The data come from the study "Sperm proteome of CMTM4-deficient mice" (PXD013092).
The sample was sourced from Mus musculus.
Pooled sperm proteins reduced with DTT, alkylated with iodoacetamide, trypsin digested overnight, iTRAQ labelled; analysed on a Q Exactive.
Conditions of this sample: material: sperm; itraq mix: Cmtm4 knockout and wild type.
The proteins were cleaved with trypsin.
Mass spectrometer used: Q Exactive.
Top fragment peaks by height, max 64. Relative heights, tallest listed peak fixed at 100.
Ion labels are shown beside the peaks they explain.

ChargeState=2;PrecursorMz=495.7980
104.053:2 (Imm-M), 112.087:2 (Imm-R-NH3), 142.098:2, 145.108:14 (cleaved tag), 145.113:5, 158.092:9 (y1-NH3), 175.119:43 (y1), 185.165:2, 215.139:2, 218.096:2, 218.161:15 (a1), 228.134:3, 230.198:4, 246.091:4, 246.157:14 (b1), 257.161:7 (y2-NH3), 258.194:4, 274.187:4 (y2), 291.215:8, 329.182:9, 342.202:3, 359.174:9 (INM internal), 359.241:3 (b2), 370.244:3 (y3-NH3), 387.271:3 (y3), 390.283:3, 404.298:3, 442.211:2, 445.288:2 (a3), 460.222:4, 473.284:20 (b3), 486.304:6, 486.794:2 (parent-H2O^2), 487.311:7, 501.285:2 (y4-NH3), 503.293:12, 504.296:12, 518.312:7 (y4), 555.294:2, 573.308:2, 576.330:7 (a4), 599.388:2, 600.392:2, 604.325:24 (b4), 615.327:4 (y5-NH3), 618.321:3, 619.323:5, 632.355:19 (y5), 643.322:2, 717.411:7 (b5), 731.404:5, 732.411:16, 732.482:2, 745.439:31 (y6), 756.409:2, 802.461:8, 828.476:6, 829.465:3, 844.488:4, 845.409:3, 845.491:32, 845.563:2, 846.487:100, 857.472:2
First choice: (+144.10)-TINMLVR (99%)
PTMs: an iTRAQ 4-plex tag on the N-terminus; Formula: C40[13C]3H79N12[15N]O11S; Calculated monoisotopic mass: 989.5814 Da; Mass error: +0.1 ppm; Cleavages seen: 6 of 6; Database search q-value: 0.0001; From protein: Lanosterol synthase (Lss, Q8BLN5); Position in protein: 342-348; Organism: Mus musculus; Order not shown by the fragments: none